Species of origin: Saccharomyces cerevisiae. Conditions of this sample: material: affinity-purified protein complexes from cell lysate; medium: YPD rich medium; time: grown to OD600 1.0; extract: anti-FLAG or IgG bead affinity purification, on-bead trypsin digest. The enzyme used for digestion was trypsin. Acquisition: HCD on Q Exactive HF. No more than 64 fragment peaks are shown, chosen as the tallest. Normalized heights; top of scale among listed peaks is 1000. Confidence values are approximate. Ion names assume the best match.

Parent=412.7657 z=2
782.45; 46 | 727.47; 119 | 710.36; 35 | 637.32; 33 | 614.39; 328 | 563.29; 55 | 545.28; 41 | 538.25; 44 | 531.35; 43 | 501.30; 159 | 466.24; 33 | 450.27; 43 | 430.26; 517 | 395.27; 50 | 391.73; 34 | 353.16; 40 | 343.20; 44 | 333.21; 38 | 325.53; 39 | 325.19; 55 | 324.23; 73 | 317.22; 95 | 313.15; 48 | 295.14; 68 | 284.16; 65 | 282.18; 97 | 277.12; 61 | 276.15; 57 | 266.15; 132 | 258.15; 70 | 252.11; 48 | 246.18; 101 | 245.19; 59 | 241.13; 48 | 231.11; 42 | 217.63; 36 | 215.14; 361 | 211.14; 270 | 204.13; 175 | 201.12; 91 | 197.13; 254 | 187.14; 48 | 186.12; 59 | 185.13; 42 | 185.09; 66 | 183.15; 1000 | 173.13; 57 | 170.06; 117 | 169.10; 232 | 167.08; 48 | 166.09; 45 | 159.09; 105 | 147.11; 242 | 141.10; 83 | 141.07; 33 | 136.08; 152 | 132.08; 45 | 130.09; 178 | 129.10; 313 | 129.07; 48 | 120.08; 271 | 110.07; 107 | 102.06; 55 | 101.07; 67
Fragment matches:
147.11	y1+ +K
246.18	y2+ +V
333.21	y3+ +S
430.26	y4+ +P
501.30	y5+ +A
614.39	y6+ +L
727.47	y7+ +I
211.14	b2+ +PI
324.23	b3+ +L
395.27	b4+ +A
129.10	y1-H2O+
130.09	y1-NH3+
183.15	a2+
141.10	internal AP-CO
167.08	internal PS-H2O
169.10	internal AP
185.09	internal PS
185.13	internal LA
266.15	internal PSV-H2O
282.18	internal LAP
284.16	internal PSV
Peptide matches:
1. PILAPSVK, probability 99%
PTMs: none
Elemental formula: C39H69N9O10
Monoisotopic mass: 823.5167 Da
Error: +0.1 ppm
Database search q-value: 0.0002
Source protein: Small ribosomal subunit protein uS3 (RPS3, P05750)
Position in protein: 216-223
Organism: Saccharomyces cerevisiae
Neutral mass: 823.517 Da